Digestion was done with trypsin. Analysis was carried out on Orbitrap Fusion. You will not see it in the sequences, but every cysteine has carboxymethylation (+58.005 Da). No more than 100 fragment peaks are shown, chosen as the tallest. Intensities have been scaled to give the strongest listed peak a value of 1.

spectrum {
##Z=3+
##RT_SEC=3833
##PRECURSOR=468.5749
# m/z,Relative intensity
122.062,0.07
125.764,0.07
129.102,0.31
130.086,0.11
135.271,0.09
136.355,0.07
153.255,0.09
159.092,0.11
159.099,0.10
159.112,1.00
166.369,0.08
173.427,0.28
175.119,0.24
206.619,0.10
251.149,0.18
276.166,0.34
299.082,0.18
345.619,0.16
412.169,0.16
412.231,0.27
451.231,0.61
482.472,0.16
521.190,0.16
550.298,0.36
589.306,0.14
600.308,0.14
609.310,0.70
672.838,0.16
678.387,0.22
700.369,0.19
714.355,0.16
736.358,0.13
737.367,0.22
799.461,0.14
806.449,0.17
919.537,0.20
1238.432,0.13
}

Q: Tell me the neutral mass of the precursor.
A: 1402.703 Da, obtained as 3 × (m/z − 1.00728).

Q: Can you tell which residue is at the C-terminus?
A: Arginine, written R.

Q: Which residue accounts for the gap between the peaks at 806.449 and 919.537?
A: Gap: 113.088 | Match: leucine or isoleucine (L/I) | Residue mass: 113.084

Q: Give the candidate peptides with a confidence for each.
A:
- SVCHLQKVFER, 0.99

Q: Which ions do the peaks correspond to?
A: y(1) (175.119); y(3) (451.231); y(4) (550.298); y(5) (678.387); y(6) (806.449); y(7) (919.537); y(9)^2 (609.310); y(9)-18^2 (600.308); a(2) (159.112); internal-HL (251.149); internal-CH (299.082); internal-CHL (412.169)

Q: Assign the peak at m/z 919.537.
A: mz=919.537; ion=y(7); description=the last 7 residues (LQKVFER), charge 1+

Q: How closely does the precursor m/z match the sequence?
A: The calculated m/z is 468.5748, so the error is +0.1 ppm.

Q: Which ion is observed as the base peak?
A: Peak at m/z 159.112, assigned a(2): the first 2 residues (SV), charge 1+, minus CO.

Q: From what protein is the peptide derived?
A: Annexin A2 (Anxa2, P07356), residues 221 to 231.